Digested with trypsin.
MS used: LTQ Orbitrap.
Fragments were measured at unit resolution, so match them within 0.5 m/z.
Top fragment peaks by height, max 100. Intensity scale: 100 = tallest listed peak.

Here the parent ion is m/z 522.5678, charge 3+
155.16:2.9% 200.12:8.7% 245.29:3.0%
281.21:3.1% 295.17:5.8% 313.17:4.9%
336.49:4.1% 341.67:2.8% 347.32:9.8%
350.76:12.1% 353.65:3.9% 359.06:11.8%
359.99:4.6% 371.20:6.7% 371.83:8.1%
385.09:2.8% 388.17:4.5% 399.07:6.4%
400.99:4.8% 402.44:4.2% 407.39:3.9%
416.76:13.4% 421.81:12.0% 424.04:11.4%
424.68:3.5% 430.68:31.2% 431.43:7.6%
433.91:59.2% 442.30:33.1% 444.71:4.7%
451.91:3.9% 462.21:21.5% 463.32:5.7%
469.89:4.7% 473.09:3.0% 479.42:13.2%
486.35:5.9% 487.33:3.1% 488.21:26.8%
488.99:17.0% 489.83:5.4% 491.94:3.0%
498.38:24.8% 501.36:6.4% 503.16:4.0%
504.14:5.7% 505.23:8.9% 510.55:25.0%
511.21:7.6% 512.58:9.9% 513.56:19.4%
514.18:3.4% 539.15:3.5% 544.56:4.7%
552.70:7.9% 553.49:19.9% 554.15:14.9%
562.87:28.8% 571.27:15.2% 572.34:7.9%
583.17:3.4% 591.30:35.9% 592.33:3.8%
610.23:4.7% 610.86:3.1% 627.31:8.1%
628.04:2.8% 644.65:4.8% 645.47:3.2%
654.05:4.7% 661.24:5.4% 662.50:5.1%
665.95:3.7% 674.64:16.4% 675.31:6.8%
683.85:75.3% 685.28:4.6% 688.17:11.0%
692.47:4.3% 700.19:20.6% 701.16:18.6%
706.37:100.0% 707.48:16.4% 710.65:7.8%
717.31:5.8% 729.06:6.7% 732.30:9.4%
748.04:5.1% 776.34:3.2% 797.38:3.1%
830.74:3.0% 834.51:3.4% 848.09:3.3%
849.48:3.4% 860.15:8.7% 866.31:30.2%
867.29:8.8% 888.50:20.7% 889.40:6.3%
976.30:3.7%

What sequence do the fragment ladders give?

The neutral mass is 1564.682 Da for the 3+ precursor at m/z 522.5678.

Starting from water plus a proton (19.018), the y series reads from the C-terminus:
y(n) 347.32: +328.30 = a gap (residues unknown)
y(n) 462.21: +114.89 = D
y(n) 591.30: +129.09 = E
y(n) 706.37: +115.07 = D
y(n) 866.31: +159.94 = C(+57.02)
Subtract the last y ion from the whole peptide (MH+): 699.38 = a gap (residues unknown)

b-ion ladder, read starting at the N-terminus, from a single proton (1.007):
b2 200.12: +199.11 = a gap that may be A + K/Q (this step gives no order)
b3 313.17: +113.05 = L/I
b4 442.30: +129.13 = E
b5 571.27: +128.97 = E
b6 700.19: +128.92 = E

Result: [199.11]LEEEC[+57.0215]DED[328.30], incomplete where a mass is shown. Mass does not tell L from I, so L stands for either.

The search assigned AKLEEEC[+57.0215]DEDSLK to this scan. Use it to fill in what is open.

The gap of 199.11 is AK, calculated 199.132.
The gap of 328.30 is SLK, calculated 328.211.
Calculated mass 1564.693 Da; observed 1564.682 Da.

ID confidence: 0.99
Fragment matches: 706.37 is y6, 683.85 is y11++, 433.91 is y7++, 591.30 is y5, 442.30 is b4, 430.68 is b7++, 866.31 is y7, 562.87 is y9++, 488.21 is b8++, 498.38 is y8++, 462.21 is y4, 700.19 is b6, 707.48 is y6 iso1, 571.27 is b5, 350.76 is b6++, 421.81 is b7-H2O++, 347.32 is y3, 867.29 is y7 iso1, 200.12 is b2, 627.31 is y10++, 552.70 is b9++, 295.17 is b3-H2O, 463.32 is y4 iso1, 313.17 is b3, 610.23 is b10++, 353.65 is y6++, 592.33 is y5 iso1